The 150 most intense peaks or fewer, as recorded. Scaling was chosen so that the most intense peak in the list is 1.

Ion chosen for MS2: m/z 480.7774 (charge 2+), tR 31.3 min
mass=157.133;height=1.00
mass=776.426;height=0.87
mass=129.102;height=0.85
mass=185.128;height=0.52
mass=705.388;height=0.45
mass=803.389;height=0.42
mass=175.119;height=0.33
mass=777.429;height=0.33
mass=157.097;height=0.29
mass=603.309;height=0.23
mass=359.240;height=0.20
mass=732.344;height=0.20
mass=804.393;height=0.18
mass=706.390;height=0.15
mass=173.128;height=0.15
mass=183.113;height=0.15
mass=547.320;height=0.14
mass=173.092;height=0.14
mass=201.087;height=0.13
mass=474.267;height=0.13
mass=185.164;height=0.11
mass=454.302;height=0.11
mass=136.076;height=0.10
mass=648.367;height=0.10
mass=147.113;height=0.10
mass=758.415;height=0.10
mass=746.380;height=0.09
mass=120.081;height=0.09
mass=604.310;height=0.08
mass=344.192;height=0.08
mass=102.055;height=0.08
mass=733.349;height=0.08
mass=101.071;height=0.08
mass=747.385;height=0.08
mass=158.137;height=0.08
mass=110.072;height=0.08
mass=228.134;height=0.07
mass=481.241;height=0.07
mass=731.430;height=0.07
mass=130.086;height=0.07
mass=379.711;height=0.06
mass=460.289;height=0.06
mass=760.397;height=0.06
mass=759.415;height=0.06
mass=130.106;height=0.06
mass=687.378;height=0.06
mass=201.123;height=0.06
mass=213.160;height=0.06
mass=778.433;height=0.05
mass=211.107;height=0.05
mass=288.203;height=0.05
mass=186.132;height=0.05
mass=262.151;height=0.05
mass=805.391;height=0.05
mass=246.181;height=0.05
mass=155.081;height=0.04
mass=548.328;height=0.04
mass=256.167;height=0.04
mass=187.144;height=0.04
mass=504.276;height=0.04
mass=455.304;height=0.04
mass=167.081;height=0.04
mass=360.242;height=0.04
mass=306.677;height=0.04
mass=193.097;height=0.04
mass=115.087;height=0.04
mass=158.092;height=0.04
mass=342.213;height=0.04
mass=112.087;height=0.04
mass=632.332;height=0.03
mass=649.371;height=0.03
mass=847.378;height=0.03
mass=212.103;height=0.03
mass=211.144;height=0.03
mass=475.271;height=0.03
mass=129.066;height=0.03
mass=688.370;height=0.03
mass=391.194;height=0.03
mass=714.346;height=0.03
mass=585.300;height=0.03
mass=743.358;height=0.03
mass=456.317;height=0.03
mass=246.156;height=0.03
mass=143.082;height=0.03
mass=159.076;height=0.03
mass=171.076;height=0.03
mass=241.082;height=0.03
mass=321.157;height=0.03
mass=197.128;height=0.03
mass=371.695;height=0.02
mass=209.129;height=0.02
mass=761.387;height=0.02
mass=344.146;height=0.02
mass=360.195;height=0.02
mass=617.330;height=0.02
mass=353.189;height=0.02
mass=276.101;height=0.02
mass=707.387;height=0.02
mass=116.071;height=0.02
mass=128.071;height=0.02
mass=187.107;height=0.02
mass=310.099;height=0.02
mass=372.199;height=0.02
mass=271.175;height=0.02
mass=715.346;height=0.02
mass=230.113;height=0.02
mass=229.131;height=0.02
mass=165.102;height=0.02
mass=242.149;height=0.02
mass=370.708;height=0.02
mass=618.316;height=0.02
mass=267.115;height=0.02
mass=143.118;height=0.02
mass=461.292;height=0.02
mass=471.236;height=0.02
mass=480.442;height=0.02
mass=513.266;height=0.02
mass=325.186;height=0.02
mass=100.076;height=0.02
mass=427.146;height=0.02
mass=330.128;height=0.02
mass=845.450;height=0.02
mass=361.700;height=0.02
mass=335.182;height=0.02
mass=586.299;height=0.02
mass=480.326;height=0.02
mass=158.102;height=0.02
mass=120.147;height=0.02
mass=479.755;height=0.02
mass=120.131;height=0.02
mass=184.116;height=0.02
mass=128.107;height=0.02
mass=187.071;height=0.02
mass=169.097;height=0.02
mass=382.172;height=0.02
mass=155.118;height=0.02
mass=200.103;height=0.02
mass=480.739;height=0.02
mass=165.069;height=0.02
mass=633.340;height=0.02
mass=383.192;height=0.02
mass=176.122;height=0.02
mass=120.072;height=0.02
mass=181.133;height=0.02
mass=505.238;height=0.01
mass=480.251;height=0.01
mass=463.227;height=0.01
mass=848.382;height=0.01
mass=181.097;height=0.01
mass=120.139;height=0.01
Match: ALAGTSTLAR
Confidence: 99%
PTMs: none
Explained intensity: 45%
Bond coverage: 8 of 9
Protein match: Kinesin like protein 67a (Klp67A, P91945)
Species: Drosophila melanogaster
Order not shown by the fragments: A1-L2
Explained peaks: 157.133: a2, 776.426: y8, 185.128: b2, 705.388: y7, 175.119: y1, 777.429: y8 iso1, 359.240: y3, 706.390: y7 iso1, 547.320: y5, 648.367: y6, 758.415: y8-H2O, 344.192: y7-H2O(2+), 101.071: int AG-CO, 158.137: a2 iso1, 379.711: y8-H2O(2+), 460.289: y4, 759.415: y8-H2O iso1, 687.378: y7-H2O, 778.433: y8 iso2, 186.132: b2 iso1, 548.328: y5 iso1, 256.167: b3, 360.242: y3 iso1, 158.092: y1-NH3, 342.213: y3-NH3, 112.087: R-NH3 immonium, 649.371: y6 iso1, 212.103: int AGT-H2O, 129.066: int AG, 246.156: y2, 159.076: int GT, 707.387: y7 iso2, 230.113: int AGT, 229.131: y2-NH3, 242.149: int LAG, 461.292: y4 iso1, 176.122: y1 iso1

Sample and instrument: Source organism: Drosophila melanogaster. The digestion used trypsin. Peptides were fragmented with HCD and the spectra were recorded on Q Exactive.